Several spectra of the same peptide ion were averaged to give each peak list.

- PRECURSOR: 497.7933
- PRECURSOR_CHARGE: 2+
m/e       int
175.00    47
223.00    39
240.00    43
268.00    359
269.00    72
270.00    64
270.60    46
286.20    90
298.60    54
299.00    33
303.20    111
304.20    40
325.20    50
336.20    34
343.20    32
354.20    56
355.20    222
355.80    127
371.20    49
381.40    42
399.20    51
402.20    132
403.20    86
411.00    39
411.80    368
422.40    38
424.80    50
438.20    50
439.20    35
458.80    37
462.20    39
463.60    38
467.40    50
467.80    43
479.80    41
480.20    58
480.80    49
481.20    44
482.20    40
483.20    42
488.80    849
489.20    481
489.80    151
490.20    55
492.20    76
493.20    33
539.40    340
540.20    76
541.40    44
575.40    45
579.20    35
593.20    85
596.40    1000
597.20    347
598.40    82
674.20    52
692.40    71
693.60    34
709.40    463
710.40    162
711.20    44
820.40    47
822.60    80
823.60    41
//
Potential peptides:
* ATILGHVQR | 99%
Elemental formula: C43H75N15O12
Theoretical neutral mass: 993.5720 Da
Intensity explained: 55%
Order not shown by the fragments: A1-T2
Identified fragments: y1 +R 175.00, y2 +Q 303.20, y3 +V 402.20, y4 +H 539.40, y5 +G 596.40, y6 +L 709.40, y6^2 355.20, y7 +I 822.60, y7^2 411.80, b3 +ATI 286.20, b4 +L 399.20, b6 +GH 593.20, b8 +VQ 820.40, b5-18 438.20, b6-18 575.40, p-18^2 488.80, y6 iso1 710.40, y7 iso1 823.60

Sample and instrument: The material is from Danio rerio. Spectra were acquired by CID fragmentation. Fragment tolerance: 0.5 m/z.